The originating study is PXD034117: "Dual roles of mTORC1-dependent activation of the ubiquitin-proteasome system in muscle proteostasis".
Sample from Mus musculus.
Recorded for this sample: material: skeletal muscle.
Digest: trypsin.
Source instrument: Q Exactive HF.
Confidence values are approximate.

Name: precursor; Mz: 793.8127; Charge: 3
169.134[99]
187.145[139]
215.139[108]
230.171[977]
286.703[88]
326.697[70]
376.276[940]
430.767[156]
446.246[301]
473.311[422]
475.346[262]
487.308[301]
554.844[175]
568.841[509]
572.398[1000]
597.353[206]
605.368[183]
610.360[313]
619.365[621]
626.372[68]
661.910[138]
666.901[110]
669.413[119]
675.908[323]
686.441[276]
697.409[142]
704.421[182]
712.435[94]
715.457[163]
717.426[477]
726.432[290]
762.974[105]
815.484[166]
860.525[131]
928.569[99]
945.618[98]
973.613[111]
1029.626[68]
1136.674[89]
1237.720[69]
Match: [+229.1629]-TDK[+229.1629]GIYTLTLENPVK[+229.1629], 0.99
Modified residues: a TMT 6/10/11-plex tag on the N-terminus, a TMT 6/10/11-plex tag on K3 and a TMT 6/10/11-plex tag on K15
Calculated mass: 2378.4029 Da
Mass error: +5.6 ppm
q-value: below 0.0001
Protein: Titin (Ttn, A2ASS6)
Taxon: Mus musculus
Measured neutral mass: 2378.416 Da
Annotated peaks:
internal-TL-CO 187.145
internal-TL 215.139
intact tag 230.171
y3^2 286.703
y1 376.276
b4^2 430.767
b2 446.246
y2 475.346
b5^2 487.308
b6^2 568.841
y3 572.398
b7-H2O^2 610.360
b7^2 619.365
b8-H2O^2 666.901
y4-NH3 669.413
b8^2 675.908
y4 686.441
b9-H2O^2 717.426
b9^2 726.432
y5 815.484
b4 860.525
y6 928.569
a5 945.618
b5 973.613
b6 1136.674
b7 1237.720